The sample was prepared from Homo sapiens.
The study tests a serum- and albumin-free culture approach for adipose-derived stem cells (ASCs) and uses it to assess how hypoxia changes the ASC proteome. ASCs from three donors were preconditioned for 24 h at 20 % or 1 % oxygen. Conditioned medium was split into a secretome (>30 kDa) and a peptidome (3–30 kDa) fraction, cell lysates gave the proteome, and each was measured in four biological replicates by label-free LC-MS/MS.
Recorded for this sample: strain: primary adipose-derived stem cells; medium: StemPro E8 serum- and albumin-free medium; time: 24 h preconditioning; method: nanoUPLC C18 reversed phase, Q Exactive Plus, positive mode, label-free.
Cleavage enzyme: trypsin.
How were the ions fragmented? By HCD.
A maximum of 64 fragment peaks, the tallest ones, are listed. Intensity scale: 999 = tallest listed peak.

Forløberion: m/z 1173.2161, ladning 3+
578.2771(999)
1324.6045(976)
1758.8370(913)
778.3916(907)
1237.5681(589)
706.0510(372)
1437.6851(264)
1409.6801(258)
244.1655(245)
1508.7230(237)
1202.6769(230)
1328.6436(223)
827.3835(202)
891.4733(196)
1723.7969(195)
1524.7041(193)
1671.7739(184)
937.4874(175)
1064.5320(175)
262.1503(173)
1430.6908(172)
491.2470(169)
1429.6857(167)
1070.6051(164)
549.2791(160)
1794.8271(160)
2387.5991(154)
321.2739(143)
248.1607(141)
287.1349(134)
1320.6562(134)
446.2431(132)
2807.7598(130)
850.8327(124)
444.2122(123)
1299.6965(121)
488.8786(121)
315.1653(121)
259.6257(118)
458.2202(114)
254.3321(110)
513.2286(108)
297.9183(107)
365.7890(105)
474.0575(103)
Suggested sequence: SNLDPSNVDSLFYAAQASQALSGC[Carbamidomethyl]EISISNETK as its M+1 isotope, 80%; else SNLDPSNVDSLFYAAQ[Deamidated]ASQALSGC[Carbamidomethyl]EISISNETK, 5%
Either deamidation, or the instrument picked a heavier isotope.
Taxon: Homo sapiens
Peaks accounted for under the best match:
248.1607,y2
287.1349,int(QAS)
315.1653,b3
446.2431,y8^2+
491.2470,y4
513.2286,int(PSNVD)
578.2771,y5
778.3916,y7
827.3835,b8
891.4733,y8
1237.5681,y11
1324.6045,y12
1437.6851,y13
1508.7230,y14
1723.7969,y16
1794.8271,y17